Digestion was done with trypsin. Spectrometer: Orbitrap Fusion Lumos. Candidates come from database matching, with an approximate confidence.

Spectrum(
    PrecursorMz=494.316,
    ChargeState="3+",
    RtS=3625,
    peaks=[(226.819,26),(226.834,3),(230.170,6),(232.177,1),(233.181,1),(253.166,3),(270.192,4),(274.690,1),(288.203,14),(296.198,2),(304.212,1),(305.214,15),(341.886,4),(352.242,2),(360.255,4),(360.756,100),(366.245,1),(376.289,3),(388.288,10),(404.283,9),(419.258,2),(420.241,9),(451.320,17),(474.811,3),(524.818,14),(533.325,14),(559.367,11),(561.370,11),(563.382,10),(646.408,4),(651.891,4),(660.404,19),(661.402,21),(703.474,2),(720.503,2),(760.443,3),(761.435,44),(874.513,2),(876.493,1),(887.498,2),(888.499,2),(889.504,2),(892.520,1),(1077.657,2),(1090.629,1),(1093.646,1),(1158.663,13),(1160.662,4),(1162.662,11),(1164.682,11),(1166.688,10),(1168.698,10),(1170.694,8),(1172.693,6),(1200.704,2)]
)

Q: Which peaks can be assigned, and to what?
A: 451.320: y1+, 304.212: y2++, 720.503: y3+, 360.756: y3++, 474.811: y5++, 1077.657: y6+, 404.283: b1+, 533.325: b2+, 646.408: b3+, 761.435: b4+, 874.513: b5+, 703.474: y3-NH3+, 352.242: y3-NH3++, 376.289: a1+, 270.192: int. LR, 305.214: tag ion

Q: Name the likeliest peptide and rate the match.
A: [+304.2071]-VELDLRK[+304.2071] [0.99]

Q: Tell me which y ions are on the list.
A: y1, y2, y3, y5 and y6.

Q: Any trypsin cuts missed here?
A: 1, after R6.

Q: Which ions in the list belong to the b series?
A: b1, b2, b3, b4 and b5.

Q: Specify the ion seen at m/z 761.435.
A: Identity of m/z 761.435: b4+ - the first 4 residues (VELD), charge 1+.